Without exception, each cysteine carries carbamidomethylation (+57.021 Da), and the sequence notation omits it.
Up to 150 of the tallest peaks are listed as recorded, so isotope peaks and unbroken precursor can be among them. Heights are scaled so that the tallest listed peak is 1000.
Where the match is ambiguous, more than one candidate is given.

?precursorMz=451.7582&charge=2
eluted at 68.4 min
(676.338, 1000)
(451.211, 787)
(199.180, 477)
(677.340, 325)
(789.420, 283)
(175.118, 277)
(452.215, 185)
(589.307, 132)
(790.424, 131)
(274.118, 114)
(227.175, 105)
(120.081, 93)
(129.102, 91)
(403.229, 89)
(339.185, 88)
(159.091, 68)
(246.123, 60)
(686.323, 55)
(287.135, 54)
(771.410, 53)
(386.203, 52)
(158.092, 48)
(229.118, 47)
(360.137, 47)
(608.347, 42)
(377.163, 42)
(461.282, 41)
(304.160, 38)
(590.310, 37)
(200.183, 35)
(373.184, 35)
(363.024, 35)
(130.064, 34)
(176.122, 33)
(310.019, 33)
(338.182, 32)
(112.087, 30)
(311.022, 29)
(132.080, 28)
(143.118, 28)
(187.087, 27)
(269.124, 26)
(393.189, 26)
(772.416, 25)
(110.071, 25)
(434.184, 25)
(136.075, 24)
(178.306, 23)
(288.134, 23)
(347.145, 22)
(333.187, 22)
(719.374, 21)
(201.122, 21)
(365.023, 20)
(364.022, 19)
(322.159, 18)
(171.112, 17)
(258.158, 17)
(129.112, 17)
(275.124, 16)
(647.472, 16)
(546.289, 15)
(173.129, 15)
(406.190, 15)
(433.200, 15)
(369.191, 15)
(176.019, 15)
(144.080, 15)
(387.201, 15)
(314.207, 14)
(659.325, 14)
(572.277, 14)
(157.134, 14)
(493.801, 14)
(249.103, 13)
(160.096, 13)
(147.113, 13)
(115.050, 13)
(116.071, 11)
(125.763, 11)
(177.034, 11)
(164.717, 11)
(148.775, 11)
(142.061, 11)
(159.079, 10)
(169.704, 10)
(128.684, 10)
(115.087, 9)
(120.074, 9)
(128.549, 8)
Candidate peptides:
1) ILSWVER - 0.99
Elemental formula: C42H67N11O11
Monoisotopic mass: 901.5022 Da
Bonds covered: 6 of 6
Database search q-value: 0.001
Neutral mass: 901.502 Da
Matched peaks: 112.087 [Imm-R-NH3] | 129.112 [Imm-R] | 158.092 [y1-NH3+] | 159.091 [Imm-W] | 160.096 [Imm-W isotope] | 173.129 [int(LS-CO)] | 175.118 [y1+] | 176.122 [y1+ isotope] | 199.180 [a2+] | 200.183 [a2+ isotope] | 201.122 [int(LS)] | 227.175 [b2+] | 229.118 [int(VE)] | 246.123 [int(SW-CO)] | 274.118 [int(SW)] | 275.124 [int(SW) isotope] | 287.135 [y2-NH3+] | 304.160 [y2+] | 314.207 [b3+] | 369.191 [int(LSW-H2O)] | 373.184 [int(SWV)] | 386.203 [y3-NH3+] | 387.201 [int(LSW)] | 403.229 [y3+] | 572.277 [y4-NH3+] | 589.307 [y4+] | 590.310 [y4+ isotope] | 676.338 [y5+] | 677.340 [y5+ isotope] | 771.410 [y6-H2O+] | 772.416 [y6-H2O+ isotope] | 789.420 [y6+] | 790.424 [y6+ isotope]

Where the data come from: This sample is of Arabidopsis thaliana origin. Recorded for this sample: genotype: PRR9:PRR9-GFP transgenic; material: seedlings; treatment: blue light 40 µmol m-2 s-1; time: 5 h blue light from ZT0 (ZT5); medium: MS medium with 3% sucrose; extract: GFP-Trap immunoprecipitation of PRR9-GFP, on-bead trypsin digest. The proteins had been digested by trypsin. Precursors were fragmented using HCD; instrument: Orbitrap Fusion Lumos.